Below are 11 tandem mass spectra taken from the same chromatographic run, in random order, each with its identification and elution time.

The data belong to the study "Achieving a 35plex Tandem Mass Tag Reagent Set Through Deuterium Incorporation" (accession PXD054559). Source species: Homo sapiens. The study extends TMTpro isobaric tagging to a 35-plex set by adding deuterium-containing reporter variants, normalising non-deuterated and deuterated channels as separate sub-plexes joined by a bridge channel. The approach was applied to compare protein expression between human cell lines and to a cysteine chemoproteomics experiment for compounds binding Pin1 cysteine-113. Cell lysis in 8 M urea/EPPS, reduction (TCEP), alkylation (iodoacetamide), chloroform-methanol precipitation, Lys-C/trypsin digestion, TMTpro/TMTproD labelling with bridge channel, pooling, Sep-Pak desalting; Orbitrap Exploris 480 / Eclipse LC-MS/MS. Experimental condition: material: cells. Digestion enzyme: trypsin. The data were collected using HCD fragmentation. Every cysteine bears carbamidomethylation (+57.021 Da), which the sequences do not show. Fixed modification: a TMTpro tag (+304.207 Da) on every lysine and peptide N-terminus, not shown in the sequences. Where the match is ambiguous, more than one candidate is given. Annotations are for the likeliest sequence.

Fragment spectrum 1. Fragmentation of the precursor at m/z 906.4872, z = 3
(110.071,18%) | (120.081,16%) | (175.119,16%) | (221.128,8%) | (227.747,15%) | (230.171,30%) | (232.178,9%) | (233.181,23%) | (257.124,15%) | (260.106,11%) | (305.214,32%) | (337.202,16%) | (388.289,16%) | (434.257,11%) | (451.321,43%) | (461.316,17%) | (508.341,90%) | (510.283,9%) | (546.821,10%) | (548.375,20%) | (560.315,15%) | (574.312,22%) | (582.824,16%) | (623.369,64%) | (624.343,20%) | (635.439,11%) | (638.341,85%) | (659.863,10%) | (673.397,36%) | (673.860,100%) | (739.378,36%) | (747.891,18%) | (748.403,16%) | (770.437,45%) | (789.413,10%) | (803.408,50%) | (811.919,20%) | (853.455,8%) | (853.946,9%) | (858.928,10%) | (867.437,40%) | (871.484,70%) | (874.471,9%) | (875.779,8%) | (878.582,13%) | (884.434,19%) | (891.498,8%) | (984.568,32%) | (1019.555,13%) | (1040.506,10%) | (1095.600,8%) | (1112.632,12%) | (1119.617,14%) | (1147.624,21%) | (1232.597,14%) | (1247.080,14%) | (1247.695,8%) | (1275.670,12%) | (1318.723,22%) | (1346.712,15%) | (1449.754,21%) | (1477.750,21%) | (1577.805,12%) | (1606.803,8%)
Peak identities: 451.321 [y1 +K], 508.341 [y2 +G], 623.369 [y3 +D], 770.437 [y4 +F], 871.484 [y5 +T], 984.568 [y6 +L], 1112.632 [y7 +Q], 461.316 [b1 +R], 673.397 [b3 +PD], 337.202 [b3^2], 891.498 [b5 +FA], 1019.555 [b6 +Q], 510.283 [b6^2], 1147.624 [b7 +Q], 574.312 [b7^2], 1275.670 [b8 +Q], 638.341 [b8^2], 1346.712 [b9 +A], 673.860 [b9^2], 1477.750 [b10 +M], 739.378 [b10^2], 803.408 [b11^2 +Q], 867.437 [b12^2 +Q], 1095.600 [y7-NH3], 874.471 [b5-NH3], 858.928 [b12-NH3^2], 1119.617 [a7], 1318.723 [a9], 1449.754 [a10], 257.124 [int. QQ], 260.106 [int. MQ], 120.081 [Imm-F], 305.214 [whole tag]
Suggested sequence: RPDFAQQQAMQQLTFDGK
Confidence in the match: 0.99
RT: 58.5 min

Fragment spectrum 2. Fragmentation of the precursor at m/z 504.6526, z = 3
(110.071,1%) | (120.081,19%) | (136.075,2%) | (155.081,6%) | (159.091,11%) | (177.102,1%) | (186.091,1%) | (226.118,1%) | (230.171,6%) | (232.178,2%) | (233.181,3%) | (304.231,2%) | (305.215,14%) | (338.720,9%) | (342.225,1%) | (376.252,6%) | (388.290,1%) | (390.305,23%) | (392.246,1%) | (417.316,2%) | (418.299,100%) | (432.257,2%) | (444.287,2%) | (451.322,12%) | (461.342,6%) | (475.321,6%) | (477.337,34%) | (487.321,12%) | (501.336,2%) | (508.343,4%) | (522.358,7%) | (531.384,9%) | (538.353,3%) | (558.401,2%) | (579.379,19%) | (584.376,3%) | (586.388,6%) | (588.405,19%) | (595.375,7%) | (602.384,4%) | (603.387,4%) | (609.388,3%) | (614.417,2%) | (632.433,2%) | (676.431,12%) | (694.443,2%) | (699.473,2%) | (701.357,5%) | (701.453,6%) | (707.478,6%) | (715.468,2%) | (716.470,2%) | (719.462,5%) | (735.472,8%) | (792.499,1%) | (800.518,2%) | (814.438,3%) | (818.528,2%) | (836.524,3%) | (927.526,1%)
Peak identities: 451.322 [y1 +K], 522.358 [y2 +A], 579.379 [y3 +G], 676.431 [y4 +P], 338.720 [y4^2], 418.299 [b1 +L], 531.384 [b2 +I], 588.405 [b3 +G], 735.472 [b4 +F], 836.524 [b5 +T], 390.305 [a1], 707.478 [a4], 155.081 [int. PG], 226.118 [int. PGA], 120.081 [Imm-F], 305.215 [whole tag]
Suggested sequence: LIGFTPGAK
Confidence in the match: 0.99
RT: 64.2 min

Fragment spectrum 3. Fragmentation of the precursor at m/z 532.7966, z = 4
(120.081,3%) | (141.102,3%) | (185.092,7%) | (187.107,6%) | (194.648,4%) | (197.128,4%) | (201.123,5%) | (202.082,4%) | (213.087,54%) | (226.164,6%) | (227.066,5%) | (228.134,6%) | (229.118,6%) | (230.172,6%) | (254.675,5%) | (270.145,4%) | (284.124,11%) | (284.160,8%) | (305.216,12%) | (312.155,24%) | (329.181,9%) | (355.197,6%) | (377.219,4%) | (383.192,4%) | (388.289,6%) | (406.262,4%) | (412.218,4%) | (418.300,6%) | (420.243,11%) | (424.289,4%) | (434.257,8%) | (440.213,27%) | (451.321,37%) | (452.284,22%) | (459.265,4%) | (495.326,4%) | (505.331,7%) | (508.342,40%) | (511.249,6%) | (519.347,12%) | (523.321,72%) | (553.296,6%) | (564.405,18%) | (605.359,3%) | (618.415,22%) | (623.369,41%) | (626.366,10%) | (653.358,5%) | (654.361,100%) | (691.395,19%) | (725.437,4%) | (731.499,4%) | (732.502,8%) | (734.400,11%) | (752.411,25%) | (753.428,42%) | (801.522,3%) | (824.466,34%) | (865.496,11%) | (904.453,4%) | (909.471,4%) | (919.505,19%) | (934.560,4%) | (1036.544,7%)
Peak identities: 451.321 [y1 +K], 226.164 [y1^2], 508.342 [y2 +G], 254.675 [y2^2], 623.369 [y3 +D], 752.411 [y4 +E], 865.496 [y5 +I], 452.284 [b1 +F], 523.321 [b2 +A], 654.361 [b3 +M], 753.428 [b4 +V], 824.466 [b5 +A], 1036.544 [b7 +PD], 605.359 [y3-H2O], 734.400 [y4-H2O], 424.289 [a1], 495.326 [a2], 626.366 [a3], 725.437 [a4], 185.092 [int. PD-CO], 213.087 [int. PD], 228.134 [int. VQ], 284.124 [int. APD], 312.155 [int. PDV], 383.192 [int. VAPD], 440.213 [int. PDVQ], 553.296 [int. PDVQI], 120.081 [Imm-F], 305.216 [whole tag]
Suggested sequence: FAMVAPDVQIEDGK
Confidence in the match: 0.99
RT: 75.8 min

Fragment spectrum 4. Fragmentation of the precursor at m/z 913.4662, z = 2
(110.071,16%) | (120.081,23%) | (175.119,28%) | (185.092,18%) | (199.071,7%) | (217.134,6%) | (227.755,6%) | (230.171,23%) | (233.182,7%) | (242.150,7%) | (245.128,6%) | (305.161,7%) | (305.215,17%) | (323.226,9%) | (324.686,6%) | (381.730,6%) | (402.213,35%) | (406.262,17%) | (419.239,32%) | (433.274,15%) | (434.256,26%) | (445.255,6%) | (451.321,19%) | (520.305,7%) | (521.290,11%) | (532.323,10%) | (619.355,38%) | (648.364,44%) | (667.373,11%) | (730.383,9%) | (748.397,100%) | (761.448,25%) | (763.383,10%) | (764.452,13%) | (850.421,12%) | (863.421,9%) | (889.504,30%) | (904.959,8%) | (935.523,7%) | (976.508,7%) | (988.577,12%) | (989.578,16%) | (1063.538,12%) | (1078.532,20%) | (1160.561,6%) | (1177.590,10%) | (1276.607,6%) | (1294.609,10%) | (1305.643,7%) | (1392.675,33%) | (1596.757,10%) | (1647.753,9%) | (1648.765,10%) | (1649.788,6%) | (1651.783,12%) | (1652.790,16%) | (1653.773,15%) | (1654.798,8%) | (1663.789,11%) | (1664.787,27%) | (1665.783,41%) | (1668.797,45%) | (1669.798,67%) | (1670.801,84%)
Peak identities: 175.119 [y1 +R], 419.239 [y3 +PF], 532.323 [y4 +L], 619.355 [y5 +S], 748.397 [y6 +E], 863.421 [y7 +D], 976.508 [y8 +L], 1063.538 [y9 +S], 1177.590 [y10 +N], 1305.643 [y11 +Q], 1392.675 [y12 +S], 434.256 [b1 +E], 521.290 [b2 +S], 763.383 [b4 +QN], 850.421 [b5 +S], 1078.532 [b7 +LD], 1294.609 [b9 +ES], 305.161 [y2-NH3], 402.213 [y3-NH3], 730.383 [y6-H2O], 1160.561 [y10-NH3], 406.262 [a1], 904.959 [p-NH3^2], 217.134 [int. PF-CO], 245.128 [int. PF], 120.081 [Imm-F], 305.215 [whole tag]
Suggested sequence: ESQNSLDESLPFR
Confidence in the match: 0.99
RT: 51.7 min

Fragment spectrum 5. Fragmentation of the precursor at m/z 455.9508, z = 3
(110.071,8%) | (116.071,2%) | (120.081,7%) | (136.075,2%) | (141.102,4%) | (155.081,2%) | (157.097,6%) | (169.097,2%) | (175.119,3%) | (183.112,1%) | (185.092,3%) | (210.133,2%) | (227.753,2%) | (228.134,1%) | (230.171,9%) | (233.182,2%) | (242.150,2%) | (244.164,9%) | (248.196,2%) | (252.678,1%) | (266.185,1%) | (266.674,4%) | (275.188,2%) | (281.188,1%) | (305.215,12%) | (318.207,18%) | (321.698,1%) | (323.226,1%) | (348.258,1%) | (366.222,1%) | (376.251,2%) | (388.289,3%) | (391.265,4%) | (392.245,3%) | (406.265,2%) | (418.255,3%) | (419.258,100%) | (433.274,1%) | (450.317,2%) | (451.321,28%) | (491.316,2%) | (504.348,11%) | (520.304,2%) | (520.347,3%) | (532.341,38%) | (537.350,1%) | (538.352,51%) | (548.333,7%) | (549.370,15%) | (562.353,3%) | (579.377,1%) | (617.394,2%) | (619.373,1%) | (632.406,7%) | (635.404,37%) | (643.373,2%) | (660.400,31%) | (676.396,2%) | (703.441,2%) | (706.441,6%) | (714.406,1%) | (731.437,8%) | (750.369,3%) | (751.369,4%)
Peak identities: 451.321 [y1 +K], 538.352 [y2 +S], 635.404 [y3 +P], 318.207 [y3^2], 706.441 [y4 +A], 419.258 [b1 +N], 532.341 [b2 +L], 660.400 [b3 +Q], 731.437 [b4 +A], 520.347 [y2-H2O], 617.394 [y3-H2O], 643.373 [b3-NH3], 714.406 [b4-NH3], 391.265 [a1], 504.348 [a2], 632.406 [a3], 703.441 [a4], 141.102 [int. AP-CO], 157.097 [int. PS-CO], 169.097 [int. AP], 185.092 [int. PS], 242.150 [int. LQ], 305.215 [whole tag]
Suggested sequence: NLQAPSK
Confidence in the match: 0.99
RT: 23.3 min

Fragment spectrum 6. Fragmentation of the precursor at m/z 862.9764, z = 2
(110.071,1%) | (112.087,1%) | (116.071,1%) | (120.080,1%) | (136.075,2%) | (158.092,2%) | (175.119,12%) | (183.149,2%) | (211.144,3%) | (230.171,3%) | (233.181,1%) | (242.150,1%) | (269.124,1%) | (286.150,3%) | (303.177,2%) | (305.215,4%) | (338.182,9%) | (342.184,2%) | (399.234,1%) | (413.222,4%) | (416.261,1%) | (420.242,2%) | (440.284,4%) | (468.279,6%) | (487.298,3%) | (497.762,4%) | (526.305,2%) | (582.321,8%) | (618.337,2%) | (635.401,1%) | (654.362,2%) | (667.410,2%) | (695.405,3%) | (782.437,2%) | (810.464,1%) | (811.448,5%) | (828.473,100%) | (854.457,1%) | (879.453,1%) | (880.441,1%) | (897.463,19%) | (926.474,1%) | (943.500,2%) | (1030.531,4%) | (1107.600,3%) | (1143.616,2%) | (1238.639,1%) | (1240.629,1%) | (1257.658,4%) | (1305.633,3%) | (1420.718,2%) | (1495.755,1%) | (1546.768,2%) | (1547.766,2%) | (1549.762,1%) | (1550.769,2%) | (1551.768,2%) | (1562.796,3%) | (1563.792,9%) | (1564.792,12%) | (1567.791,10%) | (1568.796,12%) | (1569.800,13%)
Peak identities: 175.119 [y1 +R], 303.177 [y2 +Q], 416.261 [y3 +L], 487.298 [y4 +A], 618.337 [y5 +M], 828.473 [y7 +PL], 943.500 [y8 +D], 1030.531 [y9 +S], 1143.616 [y10 +I], 1257.658 [y11 +N], 468.279 [b1 +Y], 582.321 [b2 +N], 695.405 [b3 +I], 782.437 [b4 +S], 897.463 [b5 +D], 1107.600 [b7 +PL], 1238.639 [b8 +M], 158.092 [y1-NH3], 286.150 [y2-NH3], 399.234 [y3-NH3], 811.448 [y7-NH3], 926.474 [y8-NH3], 1240.629 [y11-NH3], 879.453 [b5-H2O], 880.441 [b5-NH3], 440.284 [a1], 667.410 [a3], 854.457 [p-NH3^2], 183.149 [int. PL-CO], 211.144 [int. PL], 242.150 [int. LQ], 342.184 [int. PLM], 413.222 [int. PLMA], 526.305 [int. PLMAL], 654.362 [int. PLMALQ], 112.087 [Imm-R-NH3], 136.075 [Imm-Y], 305.215 [whole tag]
Suggested sequence: YNISDPLMALQR
Confidence in the match: 0.90
RT: 75.9 min

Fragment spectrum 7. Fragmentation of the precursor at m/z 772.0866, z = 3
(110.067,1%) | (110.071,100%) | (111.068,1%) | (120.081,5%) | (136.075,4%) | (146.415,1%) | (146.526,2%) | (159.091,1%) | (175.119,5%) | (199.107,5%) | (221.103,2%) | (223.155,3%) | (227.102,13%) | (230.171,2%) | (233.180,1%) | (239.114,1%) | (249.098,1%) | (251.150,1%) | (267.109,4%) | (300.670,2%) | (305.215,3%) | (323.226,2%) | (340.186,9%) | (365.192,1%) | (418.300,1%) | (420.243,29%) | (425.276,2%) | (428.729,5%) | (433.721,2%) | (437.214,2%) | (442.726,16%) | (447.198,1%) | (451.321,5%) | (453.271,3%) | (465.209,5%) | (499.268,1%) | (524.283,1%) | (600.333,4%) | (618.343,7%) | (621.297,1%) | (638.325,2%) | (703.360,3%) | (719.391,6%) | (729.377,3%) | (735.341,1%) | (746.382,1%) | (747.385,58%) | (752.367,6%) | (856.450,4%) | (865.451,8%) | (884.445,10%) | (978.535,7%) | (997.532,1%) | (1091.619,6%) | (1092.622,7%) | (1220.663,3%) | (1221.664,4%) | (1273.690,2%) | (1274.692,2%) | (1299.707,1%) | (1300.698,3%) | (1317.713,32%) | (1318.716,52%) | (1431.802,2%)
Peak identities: 175.119 [y1 +R], 524.283 [y4 +FTT], 638.325 [y5 +N], 752.367 [y6 +N], 865.451 [y7 +L], 978.535 [y8 +I], 1091.619 [y9 +I], 1220.663 [y10 +E], 1317.713 [y11 +P], 420.243 [b1 +D], 618.343 [b3 +PT], 747.385 [b4 +E], 884.445 [b5 +H], 442.726 [b5^2], 997.532 [b6 +I], 499.268 [b6^2], 621.297 [y5-NH3], 735.341 [y6-NH3], 1299.707 [y11-H2O], 1300.698 [y11-NH3], 600.333 [b3-H2O], 729.377 [b4-H2O], 433.721 [b5-H2O^2], 719.391 [a4], 856.450 [a5], 199.107 [int. PT], 223.155 [int. HI-CO], 227.102 [int. PE], 239.114 [int. EH-CO], 249.098 [int. EH-H2O], 251.150 [int. HI], 267.109 [int. EH], 340.186 [int. IPE], 453.271 [int. IPEI], 465.209 [int. PTEH], 110.071 [Imm-H], 120.081 [Imm-F], 305.215 [whole tag], 1092.622 [y9 iso1], 1221.664 [y10 iso1]
Suggested sequence: DPTEHIPEIILNNFTTR
Confidence in the match: 0.99
RT: 85.1 min

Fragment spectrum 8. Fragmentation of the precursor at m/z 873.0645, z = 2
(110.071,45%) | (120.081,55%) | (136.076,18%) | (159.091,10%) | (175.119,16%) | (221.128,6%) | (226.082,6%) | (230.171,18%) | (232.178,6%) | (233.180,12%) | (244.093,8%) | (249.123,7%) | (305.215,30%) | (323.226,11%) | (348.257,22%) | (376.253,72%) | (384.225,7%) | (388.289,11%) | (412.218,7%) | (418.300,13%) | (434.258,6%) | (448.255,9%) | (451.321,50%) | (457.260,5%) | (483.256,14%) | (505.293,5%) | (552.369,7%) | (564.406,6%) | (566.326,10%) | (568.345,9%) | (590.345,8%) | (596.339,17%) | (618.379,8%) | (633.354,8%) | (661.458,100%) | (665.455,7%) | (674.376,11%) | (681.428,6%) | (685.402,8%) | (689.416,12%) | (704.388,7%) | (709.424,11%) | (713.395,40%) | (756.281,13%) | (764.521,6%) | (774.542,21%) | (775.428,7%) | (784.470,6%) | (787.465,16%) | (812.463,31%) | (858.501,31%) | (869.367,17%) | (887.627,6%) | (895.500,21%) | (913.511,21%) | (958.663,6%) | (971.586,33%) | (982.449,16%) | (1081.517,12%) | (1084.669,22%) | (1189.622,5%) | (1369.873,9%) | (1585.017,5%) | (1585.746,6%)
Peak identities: 451.321 [y1 +K], 564.406 [y2 +L], 661.458 [y3 +P], 774.542 [y4 +L], 887.627 [y5 +L], 958.663 [y6 +A], 1369.873 [y11], 376.253 [b1 +A], 674.376 [b5], 787.465 [b6 +L], 858.501 [b7 +A], 971.586 [b8 +L], 1084.669 [b9 +L], 348.257 [a1], 412.218 [int. PGSGL], 483.256 [int. PGSGLA], 305.215 [whole tag]
Suggested sequence: APGSGLALLPLK
Confidence in the match: 0.99
RT: 85.1 min

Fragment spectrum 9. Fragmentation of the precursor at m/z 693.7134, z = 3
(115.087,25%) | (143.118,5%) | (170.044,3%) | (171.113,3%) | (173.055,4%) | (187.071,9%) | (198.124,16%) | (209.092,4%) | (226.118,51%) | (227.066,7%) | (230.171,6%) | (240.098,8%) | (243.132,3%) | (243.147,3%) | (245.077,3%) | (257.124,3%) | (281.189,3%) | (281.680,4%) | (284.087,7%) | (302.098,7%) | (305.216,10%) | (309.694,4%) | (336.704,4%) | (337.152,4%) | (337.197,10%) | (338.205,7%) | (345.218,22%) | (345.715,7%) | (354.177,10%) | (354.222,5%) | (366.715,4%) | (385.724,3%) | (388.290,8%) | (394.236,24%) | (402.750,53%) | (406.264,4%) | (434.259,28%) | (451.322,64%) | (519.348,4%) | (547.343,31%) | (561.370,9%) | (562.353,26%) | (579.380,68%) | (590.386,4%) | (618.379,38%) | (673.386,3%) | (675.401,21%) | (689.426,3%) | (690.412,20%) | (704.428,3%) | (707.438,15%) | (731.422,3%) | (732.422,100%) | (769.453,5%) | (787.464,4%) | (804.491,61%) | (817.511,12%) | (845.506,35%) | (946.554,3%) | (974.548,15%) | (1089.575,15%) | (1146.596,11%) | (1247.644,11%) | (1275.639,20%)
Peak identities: 451.322 [y1 +K], 579.380 [y2 +Q], 707.438 [y3 +Q], 354.222 [y3^2], 804.491 [y4 +P], 402.750 [y4^2], 434.259 [b1 +E], 547.343 [b2 +L], 618.379 [b3 +A], 675.401 [b4 +G], 732.422 [b5 +G], 845.506 [b6 +L], 974.548 [b7 +E], 1089.575 [b8 +D], 1146.596 [b9 +G], 1275.639 [b10 +E], 561.370 [y2-H2O], 562.353 [y2-NH3], 281.680 [y2-NH3^2], 689.426 [y3-H2O], 690.412 [y3-NH3], 787.464 [y4-NH3], 394.236 [y4-NH3^2], 406.264 [a1], 519.348 [a2], 590.386 [a3], 704.428 [a5], 817.511 [a6], 946.554 [a7], 1247.644 [a10], 143.118 [int. GL-CO], 171.113 [int. GL], 173.055 [int. DG], 187.071 [int. GE], 198.124 [int. PQ-CO], 226.118 [int. PQ], 227.066 [int. ED-H2O], 245.077 [int. ED], 257.124 [int. QQ], 284.087 [int. EDG-H2O], 302.098 [int. EDG], 354.177 [int. PQQ], 305.216 [whole tag]
Suggested sequence: ELAGGLEDGEPQQK
Confidence in the match: 0.99
RT: 37.8 min

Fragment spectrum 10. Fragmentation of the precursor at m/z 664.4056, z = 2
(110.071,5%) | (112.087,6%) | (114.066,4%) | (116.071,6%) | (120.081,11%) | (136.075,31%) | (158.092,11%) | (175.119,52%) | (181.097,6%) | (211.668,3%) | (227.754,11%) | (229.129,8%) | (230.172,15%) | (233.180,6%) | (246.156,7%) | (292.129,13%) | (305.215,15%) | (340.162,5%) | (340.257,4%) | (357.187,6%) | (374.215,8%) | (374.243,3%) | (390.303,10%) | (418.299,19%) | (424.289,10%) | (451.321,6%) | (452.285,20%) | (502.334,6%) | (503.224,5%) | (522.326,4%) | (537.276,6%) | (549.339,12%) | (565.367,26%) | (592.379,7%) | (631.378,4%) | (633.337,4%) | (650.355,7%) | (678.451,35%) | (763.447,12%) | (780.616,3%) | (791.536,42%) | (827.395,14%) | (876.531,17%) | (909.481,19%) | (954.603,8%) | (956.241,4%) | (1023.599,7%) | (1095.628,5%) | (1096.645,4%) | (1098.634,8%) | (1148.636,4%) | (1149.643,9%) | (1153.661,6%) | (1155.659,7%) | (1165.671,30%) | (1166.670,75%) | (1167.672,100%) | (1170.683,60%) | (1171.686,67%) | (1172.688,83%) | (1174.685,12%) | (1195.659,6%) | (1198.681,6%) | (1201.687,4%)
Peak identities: 175.119 [y1 +R], 246.156 [y2 +A], 374.215 [y3 +Q], 537.276 [y4 +Y], 763.447 [y6 +LL], 876.531 [y7 +I], 452.285 [b1 +F], 565.367 [b2 +I], 678.451 [b3 +L], 791.536 [b4 +L], 954.603 [b5 +Y], 158.092 [y1-NH3], 229.129 [y2-NH3], 357.187 [y3-NH3], 633.337 [y5-NH3], 424.289 [a1], 340.257 [int. ILL], 112.087 [Imm-R-NH3], 120.081 [Imm-F], 136.075 [Imm-Y], 305.215 [whole tag]
Suggested sequence: FILLYQAR
Confidence in the match: 0.99
RT: 76.1 min

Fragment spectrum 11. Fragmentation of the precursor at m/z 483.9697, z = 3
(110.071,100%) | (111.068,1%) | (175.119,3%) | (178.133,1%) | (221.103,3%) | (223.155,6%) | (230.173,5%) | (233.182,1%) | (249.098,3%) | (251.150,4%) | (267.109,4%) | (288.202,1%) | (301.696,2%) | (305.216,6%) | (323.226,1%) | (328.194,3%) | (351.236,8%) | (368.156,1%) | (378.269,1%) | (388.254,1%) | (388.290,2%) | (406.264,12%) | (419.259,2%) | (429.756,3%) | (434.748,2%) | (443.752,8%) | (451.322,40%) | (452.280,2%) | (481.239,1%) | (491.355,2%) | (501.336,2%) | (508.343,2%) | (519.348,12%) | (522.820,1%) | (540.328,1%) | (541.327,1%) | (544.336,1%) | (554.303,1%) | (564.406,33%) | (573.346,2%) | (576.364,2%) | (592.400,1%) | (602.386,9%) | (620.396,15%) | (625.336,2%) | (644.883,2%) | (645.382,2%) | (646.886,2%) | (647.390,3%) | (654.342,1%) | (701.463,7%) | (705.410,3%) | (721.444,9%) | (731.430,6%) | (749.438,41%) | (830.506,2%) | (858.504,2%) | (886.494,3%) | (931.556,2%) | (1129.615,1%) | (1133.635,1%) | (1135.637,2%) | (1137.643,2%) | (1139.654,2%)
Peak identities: 451.322 [y1 +K], 564.406 [y2 +L], 701.463 [y3 +H], 351.236 [y3^2], 830.506 [y4 +E], 931.556 [y5 +T], 522.820 [y6^2 +L], 406.264 [b1 +T], 519.348 [b2 +L], 620.396 [b3 +T], 749.438 [b4 +E], 886.494 [b5 +H], 443.752 [b5^2], 501.336 [b2-H2O], 602.386 [b3-H2O], 731.430 [b4-H2O], 434.748 [b5-H2O^2], 378.269 [a1], 491.355 [a2], 592.400 [a3], 721.444 [a4], 858.504 [a5], 223.155 [int. HL-CO], 249.098 [int. EH-H2O], 251.150 [int. HL], 267.109 [int. EH], 368.156 [int. TEH], 481.239 [int. LTEH], 110.071 [Imm-H], 305.216 [whole tag]
Suggested sequence: TLTEHLK
Confidence in the match: 0.99
RT: 25.9 min